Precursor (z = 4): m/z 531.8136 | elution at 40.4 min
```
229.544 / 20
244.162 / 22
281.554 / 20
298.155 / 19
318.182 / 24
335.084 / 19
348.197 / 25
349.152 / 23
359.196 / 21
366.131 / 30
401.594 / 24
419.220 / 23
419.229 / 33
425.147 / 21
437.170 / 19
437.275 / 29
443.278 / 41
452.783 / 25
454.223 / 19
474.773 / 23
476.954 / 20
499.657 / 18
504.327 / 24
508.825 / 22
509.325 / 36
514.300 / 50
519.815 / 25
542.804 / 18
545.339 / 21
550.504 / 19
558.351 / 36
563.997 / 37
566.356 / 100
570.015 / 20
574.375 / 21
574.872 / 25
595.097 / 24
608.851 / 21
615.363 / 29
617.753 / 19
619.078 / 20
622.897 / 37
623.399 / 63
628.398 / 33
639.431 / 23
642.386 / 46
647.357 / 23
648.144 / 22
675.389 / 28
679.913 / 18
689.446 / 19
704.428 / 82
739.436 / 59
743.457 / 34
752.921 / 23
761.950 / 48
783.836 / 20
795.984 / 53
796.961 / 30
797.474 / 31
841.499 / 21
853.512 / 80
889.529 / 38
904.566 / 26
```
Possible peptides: {"TVFALANYILFKGKWKKP": 0.99}
Precursor error: -2.0 ppm
Matched intensity: 30%
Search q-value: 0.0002
Observed mass: 2123.225 Da
Stretches of unproven order: T1-F3, A6-N7, L10-K12, G13-K16, K17-P18
Fragment assignments:
y2 244.162
int(VFA) 318.182
b3 348.197
int(ANY) 349.152
b4 419.229
int(KWK) 443.278
b5-H2O 514.300
y9++ 566.356
y10++ 622.897
y11++ 704.428
y6 743.457
y13++ 796.961
y14++ 853.512

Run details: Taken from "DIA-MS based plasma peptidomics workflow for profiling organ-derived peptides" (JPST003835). The sample comes from Mus musculus. The study builds a DIA-MS peptidomics workflow for mouse plasma, using organ-derived peptides to make empirical spectral libraries. Peptide extracts from plasma and eleven organs were acquired by DDA and DIA, used to build libraries, and then applied to plasma DIA data. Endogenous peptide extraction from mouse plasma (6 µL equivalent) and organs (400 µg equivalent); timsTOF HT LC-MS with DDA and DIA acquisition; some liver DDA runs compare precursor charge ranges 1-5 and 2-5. Recorded for this sample: material: pancreas; extract: endogenous peptide extract. No digest: the peptides were measured without adding a protease. Acquisition was done on timsTOF HT.